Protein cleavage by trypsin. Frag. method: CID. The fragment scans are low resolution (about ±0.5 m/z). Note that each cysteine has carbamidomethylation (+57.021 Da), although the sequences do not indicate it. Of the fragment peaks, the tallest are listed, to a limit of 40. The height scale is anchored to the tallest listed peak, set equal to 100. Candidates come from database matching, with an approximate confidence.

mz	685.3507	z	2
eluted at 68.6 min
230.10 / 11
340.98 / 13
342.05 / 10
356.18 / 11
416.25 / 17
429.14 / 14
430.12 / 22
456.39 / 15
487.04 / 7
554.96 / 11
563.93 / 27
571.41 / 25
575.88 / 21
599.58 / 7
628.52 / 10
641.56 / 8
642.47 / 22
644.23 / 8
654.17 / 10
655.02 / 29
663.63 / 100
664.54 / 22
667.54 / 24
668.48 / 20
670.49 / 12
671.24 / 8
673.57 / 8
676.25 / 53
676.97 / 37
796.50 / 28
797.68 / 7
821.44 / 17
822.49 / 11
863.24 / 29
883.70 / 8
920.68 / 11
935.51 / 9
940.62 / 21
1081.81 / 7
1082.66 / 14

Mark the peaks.
430.12,b3
456.39,y4-H2O
487.04,b4
563.93,y10++
571.41,y5
628.52,y11++
671.24,b6
676.25,prec-H2O++
796.50,y7
797.68,y7 iso1
883.70,y8
940.62,y9

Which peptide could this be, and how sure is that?
(carb)-AEWGSPKPPMVK
Assignment confidence: probable, 85%

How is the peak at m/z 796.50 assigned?
The peak at m/z 796.50 is the ion y7, which here means the last 7 residues (PKPPMVK), charge 1+.

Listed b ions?
b3, b4 and b6.

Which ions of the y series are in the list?
y5, y7, y8, y9, y10 and y11.

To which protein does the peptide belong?
3'-5' exoribonuclease YhaM (yhaM, O07521), residues 254 to 265.